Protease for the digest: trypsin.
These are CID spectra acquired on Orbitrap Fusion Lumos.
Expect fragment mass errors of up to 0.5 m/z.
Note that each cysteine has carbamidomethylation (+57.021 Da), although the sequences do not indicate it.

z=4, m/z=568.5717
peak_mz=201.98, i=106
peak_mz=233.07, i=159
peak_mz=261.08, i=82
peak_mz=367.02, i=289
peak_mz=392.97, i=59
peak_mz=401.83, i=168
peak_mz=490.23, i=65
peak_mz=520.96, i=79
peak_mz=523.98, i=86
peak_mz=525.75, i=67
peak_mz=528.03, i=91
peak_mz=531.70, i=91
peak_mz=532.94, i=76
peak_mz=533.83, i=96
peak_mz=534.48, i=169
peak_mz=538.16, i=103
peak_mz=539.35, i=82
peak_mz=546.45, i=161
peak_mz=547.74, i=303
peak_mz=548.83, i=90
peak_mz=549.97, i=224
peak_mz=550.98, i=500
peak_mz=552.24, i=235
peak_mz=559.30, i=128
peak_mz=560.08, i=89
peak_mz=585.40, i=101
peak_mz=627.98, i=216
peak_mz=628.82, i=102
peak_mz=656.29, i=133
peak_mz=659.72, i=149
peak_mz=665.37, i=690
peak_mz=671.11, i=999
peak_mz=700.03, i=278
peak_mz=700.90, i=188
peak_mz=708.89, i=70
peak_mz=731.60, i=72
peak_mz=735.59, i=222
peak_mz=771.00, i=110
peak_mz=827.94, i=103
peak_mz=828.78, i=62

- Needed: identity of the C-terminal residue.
  Lysine, i.e. K.

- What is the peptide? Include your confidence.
  FLEGAVNAASAAASVLKDALKPK
Conf.: 99%

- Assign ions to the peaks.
  a2 233.07, b2 261.08, a5 490.23, y10^2 549.97, y11^2 or y18^3 585.40, y13^2 656.29, y14^2 700.03, y22^3 708.89, b7 731.60, y15^2 735.59, y16^2 771.00, y17^2 827.94

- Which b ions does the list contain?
  b2 and b7.

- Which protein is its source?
  Uncharacterized protein (PMACD_LOCUS16324, A0A821Y301, Pieris macdunnoughi), residues 86 to 108.

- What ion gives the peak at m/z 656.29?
  It is y13^2 at m/z 656.29: the last 13 residues (AAASVLKDALKPK), charge 2+.

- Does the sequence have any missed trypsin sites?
  1; cleavage was missed after K17.